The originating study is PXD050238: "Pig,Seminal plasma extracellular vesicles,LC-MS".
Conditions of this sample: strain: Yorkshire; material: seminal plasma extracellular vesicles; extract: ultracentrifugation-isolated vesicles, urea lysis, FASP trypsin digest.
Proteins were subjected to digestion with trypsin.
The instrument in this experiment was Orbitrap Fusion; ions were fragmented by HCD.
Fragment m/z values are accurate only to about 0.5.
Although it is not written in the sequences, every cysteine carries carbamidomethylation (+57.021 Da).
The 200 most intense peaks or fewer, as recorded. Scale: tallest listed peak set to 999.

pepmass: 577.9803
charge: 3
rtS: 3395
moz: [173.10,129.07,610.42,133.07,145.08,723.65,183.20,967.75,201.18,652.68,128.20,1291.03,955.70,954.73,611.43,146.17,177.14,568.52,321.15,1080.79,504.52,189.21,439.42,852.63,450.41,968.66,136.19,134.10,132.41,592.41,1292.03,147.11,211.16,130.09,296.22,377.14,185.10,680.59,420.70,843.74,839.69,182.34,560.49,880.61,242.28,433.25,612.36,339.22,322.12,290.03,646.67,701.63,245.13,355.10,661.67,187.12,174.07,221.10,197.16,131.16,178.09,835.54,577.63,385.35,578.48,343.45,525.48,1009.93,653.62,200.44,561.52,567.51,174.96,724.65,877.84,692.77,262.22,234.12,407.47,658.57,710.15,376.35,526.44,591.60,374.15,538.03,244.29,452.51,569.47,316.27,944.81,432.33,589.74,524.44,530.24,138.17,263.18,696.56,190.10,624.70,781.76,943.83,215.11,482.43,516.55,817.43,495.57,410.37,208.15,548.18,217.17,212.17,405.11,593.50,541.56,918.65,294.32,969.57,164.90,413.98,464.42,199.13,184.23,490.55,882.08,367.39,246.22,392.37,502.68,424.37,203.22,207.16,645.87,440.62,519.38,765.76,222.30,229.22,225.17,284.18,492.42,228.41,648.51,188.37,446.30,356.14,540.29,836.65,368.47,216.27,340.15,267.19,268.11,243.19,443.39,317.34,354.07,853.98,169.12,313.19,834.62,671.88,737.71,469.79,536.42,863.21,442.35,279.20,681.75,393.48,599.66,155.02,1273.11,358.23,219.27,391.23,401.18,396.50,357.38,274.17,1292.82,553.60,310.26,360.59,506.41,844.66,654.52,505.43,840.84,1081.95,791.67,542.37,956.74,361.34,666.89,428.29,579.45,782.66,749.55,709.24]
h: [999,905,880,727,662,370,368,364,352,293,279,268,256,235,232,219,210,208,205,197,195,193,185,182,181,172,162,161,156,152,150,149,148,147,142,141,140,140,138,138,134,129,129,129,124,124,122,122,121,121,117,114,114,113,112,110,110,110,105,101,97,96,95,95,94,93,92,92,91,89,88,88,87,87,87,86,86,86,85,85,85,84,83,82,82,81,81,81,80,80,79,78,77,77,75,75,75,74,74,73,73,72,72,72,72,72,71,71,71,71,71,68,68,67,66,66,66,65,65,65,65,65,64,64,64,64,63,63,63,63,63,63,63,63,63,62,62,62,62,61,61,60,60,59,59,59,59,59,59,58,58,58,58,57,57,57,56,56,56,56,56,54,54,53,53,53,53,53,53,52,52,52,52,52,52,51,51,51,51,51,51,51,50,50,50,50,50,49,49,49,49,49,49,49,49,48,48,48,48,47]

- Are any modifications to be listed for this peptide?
  None.

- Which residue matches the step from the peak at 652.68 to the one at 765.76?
  Gap: 113.08 | Match: leucine or isoleucine (L/I) | Residue mass: 113.08

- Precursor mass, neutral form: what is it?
  1730.919 Da = 3 × (m/z − 1.00728).

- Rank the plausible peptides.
  VTLKPILDEICESSK
P(correct): 99%

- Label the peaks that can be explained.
  183.20,b_2-H2O
201.18,b_2
450.41,y_4
610.42,y_5
611.43,y_5 13C
652.68,b_6
653.62,b_6 13C
710.15,y_12^2
723.65,y_6
724.65,y_6 13C
765.76,b_7
852.63,y_7
967.75,y_8
968.66,y_8 13C
1009.93,b_9
1080.79,y_9
1081.95,y_9 13C
1291.03,y_11
1292.03,y_11 13C